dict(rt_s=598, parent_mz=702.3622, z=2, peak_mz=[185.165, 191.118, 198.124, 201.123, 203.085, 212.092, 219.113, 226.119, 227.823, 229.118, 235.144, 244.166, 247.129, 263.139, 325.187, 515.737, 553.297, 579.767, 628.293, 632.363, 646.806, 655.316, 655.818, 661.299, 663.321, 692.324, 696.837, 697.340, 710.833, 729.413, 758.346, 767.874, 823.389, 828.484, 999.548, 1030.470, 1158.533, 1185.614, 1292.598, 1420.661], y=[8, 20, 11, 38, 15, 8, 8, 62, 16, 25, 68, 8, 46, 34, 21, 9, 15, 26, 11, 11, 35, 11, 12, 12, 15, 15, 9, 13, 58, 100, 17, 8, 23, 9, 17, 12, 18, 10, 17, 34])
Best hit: AFGEGNVPPLSSTK 0.90
Modifications: none
Theoretical neutral mass: 1402.7092 Da
Intensity explained: 19%
Bonds covered: 5 of 13
Interpreted peaks: 632.36: y6, 729.41: y7, 828.48: y8, 999.55: y10, 1185.61: y12, 219.11: b2, 191.12: a2

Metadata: The enzyme used for digestion was trypsin. Instrument of acquisition: Orbitrap Exploris 240.